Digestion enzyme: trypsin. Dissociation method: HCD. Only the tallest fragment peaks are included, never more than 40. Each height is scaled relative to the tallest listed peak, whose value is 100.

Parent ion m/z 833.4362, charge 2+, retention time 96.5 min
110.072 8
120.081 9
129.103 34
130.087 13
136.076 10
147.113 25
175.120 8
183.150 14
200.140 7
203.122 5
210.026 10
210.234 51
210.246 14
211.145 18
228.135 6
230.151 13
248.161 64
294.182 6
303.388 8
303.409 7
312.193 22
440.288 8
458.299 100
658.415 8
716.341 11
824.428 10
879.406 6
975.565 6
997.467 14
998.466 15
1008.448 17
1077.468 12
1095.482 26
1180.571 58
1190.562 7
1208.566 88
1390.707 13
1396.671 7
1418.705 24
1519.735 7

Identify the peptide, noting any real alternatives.
  LRGMEEYESLPLTK | 99%

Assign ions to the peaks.
147.113 is y1, 248.161 is y2, 458.299 is y4, 658.415 is y6, 1396.671 is y12, 716.341 is b6, 879.406 is b7, 1008.448 is b8, 1095.482 is b9, 1208.566 is b10, 1418.705 is b12, 129.103 is y1-H2O, 130.087 is y1-NH3, 230.151 is y2-H2O, 440.288 is y4-H2O, 1077.468 is b9-H2O, 1190.562 is b10-H2O, 1180.571 is a10, 1390.707 is a12, 824.428 is p-H2O(2+), 183.150 is int LP-CO, 211.145 is int LP, 294.182 is int PLT-H2O, 312.193 is int PLT, 136.076 is imm. Y

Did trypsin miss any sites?
1, C-terminal to R2.